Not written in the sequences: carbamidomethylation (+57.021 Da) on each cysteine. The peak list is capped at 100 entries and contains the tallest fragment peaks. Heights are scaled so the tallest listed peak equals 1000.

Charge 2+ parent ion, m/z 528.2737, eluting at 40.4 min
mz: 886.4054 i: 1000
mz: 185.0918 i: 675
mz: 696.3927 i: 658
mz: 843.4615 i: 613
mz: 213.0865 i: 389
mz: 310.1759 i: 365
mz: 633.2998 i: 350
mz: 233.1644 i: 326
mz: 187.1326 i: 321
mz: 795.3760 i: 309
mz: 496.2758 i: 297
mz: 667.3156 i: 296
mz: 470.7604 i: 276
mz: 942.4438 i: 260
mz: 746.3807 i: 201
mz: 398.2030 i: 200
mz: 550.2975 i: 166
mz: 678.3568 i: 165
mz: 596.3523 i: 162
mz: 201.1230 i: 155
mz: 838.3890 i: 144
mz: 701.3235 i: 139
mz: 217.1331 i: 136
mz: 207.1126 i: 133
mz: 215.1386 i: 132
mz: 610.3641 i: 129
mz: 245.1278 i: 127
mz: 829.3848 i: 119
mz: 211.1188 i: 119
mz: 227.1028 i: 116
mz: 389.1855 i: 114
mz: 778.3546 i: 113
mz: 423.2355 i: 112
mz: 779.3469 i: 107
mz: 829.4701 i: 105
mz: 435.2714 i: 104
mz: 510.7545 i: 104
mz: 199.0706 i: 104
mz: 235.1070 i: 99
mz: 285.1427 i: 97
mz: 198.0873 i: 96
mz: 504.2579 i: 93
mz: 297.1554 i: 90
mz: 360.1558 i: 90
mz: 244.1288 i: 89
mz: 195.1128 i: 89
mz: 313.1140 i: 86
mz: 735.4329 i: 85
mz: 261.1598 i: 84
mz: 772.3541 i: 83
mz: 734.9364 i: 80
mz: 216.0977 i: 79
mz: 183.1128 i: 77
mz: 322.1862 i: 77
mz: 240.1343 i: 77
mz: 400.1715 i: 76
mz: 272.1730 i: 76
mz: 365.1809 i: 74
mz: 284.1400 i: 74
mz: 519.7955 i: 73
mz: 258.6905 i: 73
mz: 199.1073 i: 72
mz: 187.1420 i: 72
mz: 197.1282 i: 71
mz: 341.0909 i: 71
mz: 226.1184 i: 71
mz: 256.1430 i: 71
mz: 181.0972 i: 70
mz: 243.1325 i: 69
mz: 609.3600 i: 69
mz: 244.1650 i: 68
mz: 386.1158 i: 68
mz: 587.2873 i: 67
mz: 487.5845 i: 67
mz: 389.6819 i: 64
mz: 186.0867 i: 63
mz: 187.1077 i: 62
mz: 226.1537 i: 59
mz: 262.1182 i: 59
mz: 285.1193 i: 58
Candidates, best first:
1. DPFSISVYK, very strong, 99%
Molecular formula: C50H74N10O15
Monoisotopic mass: 1054.5335 Da
Intensity explained: 27%
Bond coverage: 6 of 8
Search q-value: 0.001
Protein's organism: Chaetomium thermophilum
Residues the ladder does not order: S6-V7, Y8-K9
Identified fragments: a(2) 185.0918 | b(2) 213.0865 | y(2) 310.1759 | b(3) 360.1558 | y(8)²⁺ 470.7604 | y(4) 496.2758 | y(5) 609.3600 | y(6) 696.3927 | y(7) 843.4615

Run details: The sample material stems from Thermochaetoides thermophila. Conditions of this sample: material: purified mitochondrial complex I. Digestion enzyme: trypsin. Fragmentation was carried out by HCD, with Orbitrap Fusion Lumos as the instrument.